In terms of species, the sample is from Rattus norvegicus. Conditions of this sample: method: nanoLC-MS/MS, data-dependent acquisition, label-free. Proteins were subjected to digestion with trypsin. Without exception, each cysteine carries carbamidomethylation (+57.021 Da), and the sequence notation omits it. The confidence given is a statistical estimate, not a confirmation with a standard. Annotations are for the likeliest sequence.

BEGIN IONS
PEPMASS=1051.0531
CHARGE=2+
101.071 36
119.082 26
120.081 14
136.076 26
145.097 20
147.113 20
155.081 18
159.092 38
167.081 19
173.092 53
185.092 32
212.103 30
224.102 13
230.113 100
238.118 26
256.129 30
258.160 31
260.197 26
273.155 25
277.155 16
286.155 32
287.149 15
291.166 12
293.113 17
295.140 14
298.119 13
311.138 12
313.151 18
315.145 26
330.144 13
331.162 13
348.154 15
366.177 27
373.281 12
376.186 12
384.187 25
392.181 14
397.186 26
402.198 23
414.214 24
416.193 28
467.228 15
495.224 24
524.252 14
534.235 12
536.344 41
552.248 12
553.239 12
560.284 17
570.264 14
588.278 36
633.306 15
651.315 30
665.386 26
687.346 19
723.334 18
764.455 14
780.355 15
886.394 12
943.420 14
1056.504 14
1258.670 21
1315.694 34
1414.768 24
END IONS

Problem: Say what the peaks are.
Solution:
173.09 b2
536.34 y4
159.09 W immonium
101.07 Q immonium
588.28 b5
1315.69 y11
256.13 b3-H2O
416.19 int TQW
665.39 y5
136.08 Y immonium
260.20 y2
384.19 b4-H2O
495.22 int PSYF
1414.77 y12
414.21 int QWV
402.20 b4
1258.67 y10
145.10 a2
147.11 y1
687.35 b6
155.08 b2-H2O
313.15 int TTQ-H2O
723.33 int PSYFVE
560.28 a5
348.15 int PSY
120.08 F immonium
764.46 y6
392.18 int VEY
570.26 b5-H2O
331.16 int TTQ
330.14 int PSY-H2O
376.19 int FVE
373.28 y3

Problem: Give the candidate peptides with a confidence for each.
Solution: ATTQWVVGPSYFVEYLIK - near certain, 99%

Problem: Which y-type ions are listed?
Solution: y1, y2, y3, y4, y5, y6, y10, y11 and y12.